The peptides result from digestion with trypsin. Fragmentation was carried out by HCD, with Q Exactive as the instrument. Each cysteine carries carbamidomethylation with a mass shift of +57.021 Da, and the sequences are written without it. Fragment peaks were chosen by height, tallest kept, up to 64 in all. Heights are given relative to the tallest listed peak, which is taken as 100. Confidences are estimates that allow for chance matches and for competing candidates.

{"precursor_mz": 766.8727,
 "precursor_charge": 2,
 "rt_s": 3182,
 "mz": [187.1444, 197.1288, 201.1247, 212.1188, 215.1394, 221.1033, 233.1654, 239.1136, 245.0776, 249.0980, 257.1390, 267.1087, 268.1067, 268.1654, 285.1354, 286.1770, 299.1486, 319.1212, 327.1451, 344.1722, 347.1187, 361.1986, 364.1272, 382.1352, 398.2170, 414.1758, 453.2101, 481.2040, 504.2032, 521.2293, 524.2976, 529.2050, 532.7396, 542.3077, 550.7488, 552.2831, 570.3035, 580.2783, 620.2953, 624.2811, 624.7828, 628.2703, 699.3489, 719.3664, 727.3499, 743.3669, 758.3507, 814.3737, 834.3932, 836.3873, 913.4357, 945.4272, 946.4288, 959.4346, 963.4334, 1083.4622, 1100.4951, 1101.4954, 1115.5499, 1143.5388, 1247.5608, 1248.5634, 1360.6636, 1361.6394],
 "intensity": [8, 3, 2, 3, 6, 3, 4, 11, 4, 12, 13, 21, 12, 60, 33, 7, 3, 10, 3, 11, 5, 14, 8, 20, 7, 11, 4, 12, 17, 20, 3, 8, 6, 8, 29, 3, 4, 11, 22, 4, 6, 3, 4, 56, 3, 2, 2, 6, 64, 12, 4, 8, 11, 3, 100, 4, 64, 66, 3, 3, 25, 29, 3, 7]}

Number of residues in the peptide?
12 residues long.

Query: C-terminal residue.
R, arginine.

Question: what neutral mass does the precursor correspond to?
With 1.00728 as the proton mass, (m/z − 1.00728) × 2 = 1531.731 Da.

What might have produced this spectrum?
ATLFHEDVVCWR, probability 0.99

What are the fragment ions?
187.1444 = int TL-CO; 197.1288 = int TL-H2O; 215.1394 = int TL; 239.1136 = int HE-CO; 245.0776 = int ED; 249.0980 = int HE-H2O; 257.1390 = int FH-CO; 267.1087 = int HE; 268.1654 = b3-H2O; 285.1354 = int FH; 286.1770 = b3; 319.1212 = int CW-CO; 344.1722 = y2-NH3; 347.1187 = int CW; 361.1986 = y2; 364.1272 = int HED-H2O; 382.1352 = int HED; 398.2170 = int LFH; 414.1758 = int FHE; 481.2040 = int HEDV; 504.2032 = y3-NH3; 521.2293 = y3; 529.2050 = int FHED; 542.3077 = a5; 550.7488 = y8²⁺; 570.3035 = b5; 620.2953 = y4; 624.2811 = y9²⁺; 699.3489 = b6; 719.3664 = y5; 758.3507 = p-NH3²⁺; 814.3737 = b7; 834.3932 = y6; 913.4357 = b8; 945.4272 = y7-H2O; 963.4334 = y7; 1083.4622 = y8-NH3; 1100.4951 = y8; 1101.4954 = y8 isotope; 1247.5608 = y9; 1248.5634 = y9 isotope; 1360.6636 = y10

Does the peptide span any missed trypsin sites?
Zero.

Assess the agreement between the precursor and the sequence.
+4.3 ppm, based on a calculated m/z of 766.8694.